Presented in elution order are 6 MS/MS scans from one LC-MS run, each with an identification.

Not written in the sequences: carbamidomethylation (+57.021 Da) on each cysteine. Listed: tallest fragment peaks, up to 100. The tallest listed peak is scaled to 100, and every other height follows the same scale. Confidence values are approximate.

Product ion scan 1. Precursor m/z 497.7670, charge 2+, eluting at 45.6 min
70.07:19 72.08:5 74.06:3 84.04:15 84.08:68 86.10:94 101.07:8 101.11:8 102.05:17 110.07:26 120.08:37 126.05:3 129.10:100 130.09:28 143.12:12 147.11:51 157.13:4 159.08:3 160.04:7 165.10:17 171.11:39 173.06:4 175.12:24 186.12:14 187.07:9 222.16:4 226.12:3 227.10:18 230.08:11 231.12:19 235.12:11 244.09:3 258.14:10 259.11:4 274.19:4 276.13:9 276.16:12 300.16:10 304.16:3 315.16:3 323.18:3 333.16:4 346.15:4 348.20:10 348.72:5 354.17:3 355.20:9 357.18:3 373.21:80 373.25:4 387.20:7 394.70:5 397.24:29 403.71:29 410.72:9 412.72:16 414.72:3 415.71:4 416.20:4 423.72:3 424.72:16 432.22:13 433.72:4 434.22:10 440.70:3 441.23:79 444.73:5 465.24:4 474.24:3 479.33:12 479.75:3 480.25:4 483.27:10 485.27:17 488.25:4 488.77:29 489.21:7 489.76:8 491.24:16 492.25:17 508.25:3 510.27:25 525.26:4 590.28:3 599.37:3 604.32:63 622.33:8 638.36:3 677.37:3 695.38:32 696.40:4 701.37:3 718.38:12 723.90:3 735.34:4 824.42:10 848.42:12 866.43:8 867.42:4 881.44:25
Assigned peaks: y1 = 147.11, y2 = 276.16, y3 = 373.21, y4 = 510.27, y5 = 638.36, y6 = 695.38, y6 2+ = 348.20, y7 = 824.42, y7 2+ = 412.72, y8 = 881.44, y8 2+ = 441.23, b2 = 171.11, b3 = 300.16, b4 = 357.18, b5 = 485.27, b6 = 622.33, b8 = 848.42, b8 2+ = 424.72, y1-H2O = 129.10, y1-NH3 = 130.09, y2-H2O = 258.14, y3-H2O = 355.20, y4-H2O = 492.25, y6-H2O = 677.37, y7-H2O 2+ = 403.71, y8-H2O 2+ = 432.22, b6-H2O = 604.32, b7-H2O = 701.37, b8-H2O 2+ = 415.71, b8-NH3 2+ = 416.20, a2 = 143.12, p-H2O 2+ = 488.77, internal-GE-CO = 159.08, internal-GK = 186.12, internal-GE = 187.07, internal-PE = 227.10, internal-HP = 235.12, internal-GEG = 244.09, internal-EGK = 315.16, internal-GKH = 323.18, immonium P = 70.07, immonium E-H2O = 84.04, immonium K-NH3 = 84.08, immonium L/I = 86.10, immonium K = 101.11, immonium E = 102.05, immonium H = 110.07
Candidates, best first: {"LGEGKHPEK": "high, 99%"}
Mods: none; Molecular formula: C43H71N13O14; Taxon: Homo sapiens

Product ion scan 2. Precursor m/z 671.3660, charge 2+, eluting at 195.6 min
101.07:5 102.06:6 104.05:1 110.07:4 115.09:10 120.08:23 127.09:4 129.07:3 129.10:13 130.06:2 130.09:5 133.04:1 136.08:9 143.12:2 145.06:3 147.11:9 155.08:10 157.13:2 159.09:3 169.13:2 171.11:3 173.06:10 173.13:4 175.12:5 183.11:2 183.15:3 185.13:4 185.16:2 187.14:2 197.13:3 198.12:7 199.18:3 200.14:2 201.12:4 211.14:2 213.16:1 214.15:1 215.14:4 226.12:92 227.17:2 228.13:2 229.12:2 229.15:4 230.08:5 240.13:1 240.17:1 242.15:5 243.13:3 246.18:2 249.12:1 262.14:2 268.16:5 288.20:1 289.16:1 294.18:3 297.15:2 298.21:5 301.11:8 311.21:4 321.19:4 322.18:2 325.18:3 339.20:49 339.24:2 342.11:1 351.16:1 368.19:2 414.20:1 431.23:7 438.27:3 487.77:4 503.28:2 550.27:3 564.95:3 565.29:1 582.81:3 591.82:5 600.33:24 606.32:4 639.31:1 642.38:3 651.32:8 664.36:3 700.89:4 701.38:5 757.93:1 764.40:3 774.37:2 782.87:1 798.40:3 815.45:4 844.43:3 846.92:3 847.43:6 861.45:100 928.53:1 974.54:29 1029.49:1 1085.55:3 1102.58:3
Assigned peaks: y1 = 175.12, y2 = 289.16, y4 = 550.27, y5 = 651.32, y6 = 764.40, y7 = 861.45, y7 2+ = 431.23, y8 = 974.54, y8 2+ = 487.77, y9 = 1102.58, y10 2+ = 600.33, b2 = 240.13, b3 = 368.19, y7-NH3 = 844.43, y10-NH3 2+ = 591.82, b3-NH3 = 351.16, a1 = 115.09, internal-PQL = 339.20, immonium Q = 101.07, immonium F = 120.08
Candidates, best first: {"[+43.0058]-VPQLPITNFNR": "high, 99%"}
Mods: carbamylation on the N-terminus; Molecular formula: C60H96N18O17; Taxon: Homo sapiens

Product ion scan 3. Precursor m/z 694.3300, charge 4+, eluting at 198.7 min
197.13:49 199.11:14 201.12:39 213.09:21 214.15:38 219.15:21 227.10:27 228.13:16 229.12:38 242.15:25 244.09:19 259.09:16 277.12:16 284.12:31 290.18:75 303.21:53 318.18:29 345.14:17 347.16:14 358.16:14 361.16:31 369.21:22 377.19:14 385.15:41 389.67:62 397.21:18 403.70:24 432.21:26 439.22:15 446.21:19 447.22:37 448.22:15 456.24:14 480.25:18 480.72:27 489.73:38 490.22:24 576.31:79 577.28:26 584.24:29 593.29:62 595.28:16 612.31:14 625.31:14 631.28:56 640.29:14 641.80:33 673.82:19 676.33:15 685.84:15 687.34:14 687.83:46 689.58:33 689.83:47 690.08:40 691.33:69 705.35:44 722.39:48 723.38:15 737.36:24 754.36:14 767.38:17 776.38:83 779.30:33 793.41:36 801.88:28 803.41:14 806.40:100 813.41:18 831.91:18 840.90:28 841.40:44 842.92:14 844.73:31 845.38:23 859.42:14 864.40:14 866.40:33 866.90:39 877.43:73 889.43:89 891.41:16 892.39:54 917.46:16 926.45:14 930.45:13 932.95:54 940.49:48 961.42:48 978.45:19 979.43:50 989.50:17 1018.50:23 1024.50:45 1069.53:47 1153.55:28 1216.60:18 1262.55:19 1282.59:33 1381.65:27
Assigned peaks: y2 = 303.21, y5 = 576.31, y6 = 705.35, y7 = 806.40, y7 2+ = 403.70, y8 = 877.43, y8 2+ = 439.22, y9 = 1024.50, y10 = 1153.55, y10 2+ = 577.28, y11 = 1282.59, y11 2+ = 641.80, y12 = 1381.65, y12 2+ = 691.33, y14 2+ = 776.38, y15 2+ = 840.90, y16 2+ = 889.43, y16 3+ = 593.29, y17 2+ = 932.95, y18 2+ = 989.50, y23 3+ = 844.73, b2 = 242.15, b12 2+ = 640.29, y6-H2O = 687.34, y8-H2O = 859.42, y14-H2O 2+ = 767.38, y15-H2O 2+ = 831.91, b3-NH3 = 385.15, b5-H2O = 584.24, b6-H2O 2+ = 361.16, b7-H2O 2+ = 389.67, b8-H2O = 891.41, b8-NH3 = 892.39, b8-H2O 2+ = 446.21, b9-NH3 = 979.43, b9-H2O 2+ = 489.73, b9-NH3 2+ = 490.22, b12-NH3 = 1262.55, b12-H2O 2+ = 631.28, b13-H2O 2+ = 687.83, b14-H2O 2+ = 737.36, b15-H2O 2+ = 801.88, b16-H2O 2+ = 866.40, b16-NH3 2+ = 866.90, a2 = 214.15, p-H2O 4+ = 689.58, p-NH3 4+ = 689.83, internal-PE-CO = 199.11, internal-IS = 201.12, internal-PE = 227.10, internal-VE = 229.12, internal-EE = 259.09, internal-EF = 277.12, internal-PEG = 284.12, internal-VEE = 358.16, internal-PEGI = 397.21, internal-PEGIVE = 625.31, p-NH3 4+ 13C = 690.08, y15 2+ 13C = 841.40
Candidates, best first: {"QLCAEHGISPEGIVEEFATEGTDRK at M+1": "fairly high, 90%"}
Mods: only the fixed ones; Molecular formula: C117H185N33O43S

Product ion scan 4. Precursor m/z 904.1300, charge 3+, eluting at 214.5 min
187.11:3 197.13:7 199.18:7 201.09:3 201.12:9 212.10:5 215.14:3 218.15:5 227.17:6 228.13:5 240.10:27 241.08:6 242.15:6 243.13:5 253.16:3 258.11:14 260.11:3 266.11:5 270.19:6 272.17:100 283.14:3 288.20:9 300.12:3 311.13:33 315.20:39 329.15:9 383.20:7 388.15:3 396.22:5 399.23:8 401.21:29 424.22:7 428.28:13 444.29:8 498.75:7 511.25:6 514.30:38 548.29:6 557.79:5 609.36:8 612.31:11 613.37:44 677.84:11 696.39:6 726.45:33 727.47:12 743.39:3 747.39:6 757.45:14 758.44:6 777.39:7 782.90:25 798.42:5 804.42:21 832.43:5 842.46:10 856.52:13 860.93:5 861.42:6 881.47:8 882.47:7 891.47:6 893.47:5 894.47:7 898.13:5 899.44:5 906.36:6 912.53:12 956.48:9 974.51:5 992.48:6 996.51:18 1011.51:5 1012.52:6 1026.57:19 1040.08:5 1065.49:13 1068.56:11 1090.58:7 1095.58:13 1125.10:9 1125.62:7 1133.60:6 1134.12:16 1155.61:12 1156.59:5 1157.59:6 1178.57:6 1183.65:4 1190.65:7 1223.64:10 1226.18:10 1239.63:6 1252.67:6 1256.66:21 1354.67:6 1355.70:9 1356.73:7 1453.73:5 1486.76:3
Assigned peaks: y2 = 272.17, y3 = 401.21, y4 = 514.30, y5 = 613.37, y6 = 726.45, y7 = 912.53, y8 = 1026.57, y9 = 1155.61, y10 = 1256.66, y12 = 1486.76, b2 = 270.19, b3 = 399.23, b5 = 609.36, b6 = 696.39, b8 = 881.47, b9 = 996.51, b9 2+ = 498.75, b10 = 1095.58, b10 2+ = 548.29, b11 = 1223.64, b11 2+ = 612.31, b12 = 1354.67, b12 2+ = 677.84, b13 = 1453.73, b16 2+ = 899.44, b17 2+ = 992.48, y3-H2O = 383.20, y10-NH3 = 1239.63, b2-NH3 = 253.16, p-NH3 3+ = 898.13, internal-LS = 201.12, internal-LE-CO = 215.14, internal-VQ = 228.13, internal-LE = 243.13, internal-QM = 260.11, internal-SGQD = 388.15
Candidates, best first: {"LREPLSGQDVQMVTENWLVLEPR at M+1": "fairly high, 90%"}
Mods: none; Molecular formula: C119H193N33O37S; Taxon: Homo sapiens

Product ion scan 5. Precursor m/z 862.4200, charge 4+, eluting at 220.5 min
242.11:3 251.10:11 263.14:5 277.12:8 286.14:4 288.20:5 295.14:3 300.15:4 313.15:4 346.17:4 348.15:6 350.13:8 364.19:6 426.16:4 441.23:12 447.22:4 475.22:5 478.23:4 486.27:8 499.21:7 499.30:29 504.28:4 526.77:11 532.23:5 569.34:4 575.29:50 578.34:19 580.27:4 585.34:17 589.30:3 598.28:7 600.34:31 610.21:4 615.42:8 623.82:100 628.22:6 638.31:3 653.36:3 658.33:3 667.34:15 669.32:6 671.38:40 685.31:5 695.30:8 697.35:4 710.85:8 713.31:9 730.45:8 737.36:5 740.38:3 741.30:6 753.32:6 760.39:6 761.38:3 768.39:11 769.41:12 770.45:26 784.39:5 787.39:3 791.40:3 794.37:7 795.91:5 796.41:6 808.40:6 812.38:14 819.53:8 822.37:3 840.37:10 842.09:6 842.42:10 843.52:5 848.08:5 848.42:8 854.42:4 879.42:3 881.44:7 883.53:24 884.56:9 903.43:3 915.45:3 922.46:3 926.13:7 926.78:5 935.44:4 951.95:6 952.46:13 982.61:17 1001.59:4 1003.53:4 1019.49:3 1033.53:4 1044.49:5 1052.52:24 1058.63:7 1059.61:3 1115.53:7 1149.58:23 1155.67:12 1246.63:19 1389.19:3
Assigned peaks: y2 = 288.20, y6 = 769.41, y9 = 1052.52, y9 2+ = 526.77, y10 = 1149.58, y10 2+ = 575.29, y11 = 1246.63, y11 2+ = 623.82, y12 2+ = 667.34, y13 2+ = 710.85, y14 2+ = 760.39, y15 2+ = 795.91, b2 = 251.10, b3 = 364.19, b6 = 713.31, b7 = 812.38, y12-H2O 2+ = 658.33, y15-NH3 2+ = 787.39, b3-H2O = 346.17, b4-H2O = 475.22, b6-H2O = 695.30, b7-H2O = 794.37, a6 = 685.31, internal-ADV = 286.14, internal-PSQ-H2O = 295.14, internal-IEG = 300.15, internal-PSQ = 313.15, internal-FEA = 348.15, internal-EGY = 350.13, internal-YVPS = 447.22, internal-PPPAD = 478.23, internal-PSQAD = 499.21, internal-PSQADV = 598.28, y15 2+ 13C = 796.41
Candidates, best first: {"SYIEGYVPSQADVAVFEAVSSPPPADLCHALR at M+1": "fairly high, 90%"}
Mods: only the fixed ones; Molecular formula: C154H233N39O49S; Taxon: Homo sapiens

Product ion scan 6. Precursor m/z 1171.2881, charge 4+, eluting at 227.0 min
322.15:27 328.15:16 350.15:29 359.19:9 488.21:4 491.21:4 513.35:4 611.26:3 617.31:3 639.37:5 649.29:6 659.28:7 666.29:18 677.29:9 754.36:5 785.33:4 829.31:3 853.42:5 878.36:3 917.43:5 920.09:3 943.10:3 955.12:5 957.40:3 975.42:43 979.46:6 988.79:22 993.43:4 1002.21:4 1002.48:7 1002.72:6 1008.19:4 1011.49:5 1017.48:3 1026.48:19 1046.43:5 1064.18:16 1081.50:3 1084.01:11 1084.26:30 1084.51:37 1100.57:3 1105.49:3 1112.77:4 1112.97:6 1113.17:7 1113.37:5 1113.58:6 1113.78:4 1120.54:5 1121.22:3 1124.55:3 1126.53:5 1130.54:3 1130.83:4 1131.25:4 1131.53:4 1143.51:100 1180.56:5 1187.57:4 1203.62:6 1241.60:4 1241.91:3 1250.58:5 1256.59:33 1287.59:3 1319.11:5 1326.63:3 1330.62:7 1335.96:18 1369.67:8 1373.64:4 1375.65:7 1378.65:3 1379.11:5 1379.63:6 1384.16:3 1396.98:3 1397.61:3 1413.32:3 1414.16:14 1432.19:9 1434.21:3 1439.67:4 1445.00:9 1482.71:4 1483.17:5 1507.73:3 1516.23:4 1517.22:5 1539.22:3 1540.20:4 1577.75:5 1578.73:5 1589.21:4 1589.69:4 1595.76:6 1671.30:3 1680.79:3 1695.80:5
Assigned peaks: y3 = 359.19, y5 = 666.29, y7 = 878.36, y8 = 975.42, y8 2+ = 488.21, y10 = 1143.51, y11 = 1256.59, y12 = 1369.67, y14 = 1577.75, y18 2+ = 1011.49, y21 2+ = 1203.62, y29 3+ = 1130.54, y32 3+ = 1241.60, y35 3+ = 1335.96, y38 3+ = 1445.00, y38 4+ = 1084.01, b2 = 350.15, b5 = 677.29, b30 3+ = 1180.56, y8-H2O = 957.40, y25-NH3 2+ = 1432.19, b5-H2O = 659.28, a2 = 322.15, a5 = 649.29, internal-PTE = 328.15, internal-PTEPGE = 611.26, y38 4+ 13C = 1084.26, y38 4+ 13C2 = 1084.51
Candidates, best first: {"YWPTEPGEYAVHVICDDEDIRDSPFIAHILPAPPDCFPDK": "fairly high, 90%"}
Mods: only the fixed ones; Molecular formula: C213H305N51O65S2; Taxon: Homo sapiens

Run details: Species sampled: Homo sapiens. Sample details: material: glioblastoma cell line cells. Precursors were fragmented using HCD.